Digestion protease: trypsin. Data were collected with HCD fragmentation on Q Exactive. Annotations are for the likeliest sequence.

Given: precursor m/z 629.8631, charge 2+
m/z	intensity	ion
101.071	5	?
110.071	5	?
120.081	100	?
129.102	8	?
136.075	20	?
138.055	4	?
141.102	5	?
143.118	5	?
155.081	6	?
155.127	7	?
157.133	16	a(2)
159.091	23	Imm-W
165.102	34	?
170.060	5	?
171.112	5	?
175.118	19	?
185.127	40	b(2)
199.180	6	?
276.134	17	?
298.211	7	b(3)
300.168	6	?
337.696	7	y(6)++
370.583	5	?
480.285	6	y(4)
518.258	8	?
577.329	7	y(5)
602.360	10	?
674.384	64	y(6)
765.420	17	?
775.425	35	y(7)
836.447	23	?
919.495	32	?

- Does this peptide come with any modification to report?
  Yes, this peptide has a heavy SILAC label on R11.

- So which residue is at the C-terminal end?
  R, that is, arginine.

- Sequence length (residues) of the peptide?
  It has 11 residues.

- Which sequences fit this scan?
  ALLWTPPPTPR(+10)
Confidence in the match: very high

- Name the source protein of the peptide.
  RBPJ-interacting and tubulin-associated protein 1 (RITA1, Q96K30), residues 139 to 149.

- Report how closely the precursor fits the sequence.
  With a calculated m/z of 629.8627, the error comes to +0.6 ppm.

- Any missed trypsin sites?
  Missed sites: 0.